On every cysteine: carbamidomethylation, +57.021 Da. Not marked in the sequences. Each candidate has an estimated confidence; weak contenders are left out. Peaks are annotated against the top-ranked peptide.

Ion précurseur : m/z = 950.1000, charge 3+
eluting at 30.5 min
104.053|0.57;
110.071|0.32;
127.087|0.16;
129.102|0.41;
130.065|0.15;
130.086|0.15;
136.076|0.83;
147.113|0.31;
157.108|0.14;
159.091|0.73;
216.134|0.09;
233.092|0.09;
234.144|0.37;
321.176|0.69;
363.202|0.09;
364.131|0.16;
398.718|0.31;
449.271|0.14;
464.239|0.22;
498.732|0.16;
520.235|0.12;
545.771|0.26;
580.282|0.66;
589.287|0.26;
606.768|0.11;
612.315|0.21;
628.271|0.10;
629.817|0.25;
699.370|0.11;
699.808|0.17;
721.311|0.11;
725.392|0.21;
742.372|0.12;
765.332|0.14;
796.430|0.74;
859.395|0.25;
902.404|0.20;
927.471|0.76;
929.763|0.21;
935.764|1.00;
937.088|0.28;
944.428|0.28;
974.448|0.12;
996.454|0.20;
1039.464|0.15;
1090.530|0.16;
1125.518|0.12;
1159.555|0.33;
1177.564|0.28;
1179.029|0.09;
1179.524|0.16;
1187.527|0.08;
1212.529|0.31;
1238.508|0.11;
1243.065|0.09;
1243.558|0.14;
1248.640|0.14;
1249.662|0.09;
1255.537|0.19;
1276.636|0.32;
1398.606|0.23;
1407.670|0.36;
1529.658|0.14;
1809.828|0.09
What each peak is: nothing assigned
Candidates: not identified
Observed mass: 2847.278 Da

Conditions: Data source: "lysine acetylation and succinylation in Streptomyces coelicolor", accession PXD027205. The biological source of the sample is Streptomyces coelicolor. The study maps lysine acetylation and succinylation in Streptomyces coelicolor and tests how deleting the sirtuin-type deacylases CobB1 and CobB2 changes them. Wild type was profiled for the acetylome, and wild type, ∆SccobB1 and ∆SccobB2 were quantified in three biological replicates after antibody enrichment of acetylated or succinylated peptides. Mycelium from TSB with 50 mM glucose was lysed in urea buffer with deacetylase inhibitors, TCA-precipitated and trypsin-digested. Acetyl- or succinyl-lysine peptides were enriched with antibody beads and run by nanoLC-MS/MS, data-dependent top 20, on a Q Exactive Orbitrap. Peptides were produced with trypsin as the protease. Instrument: Q Exactive HF-X (fragmentation by HCD).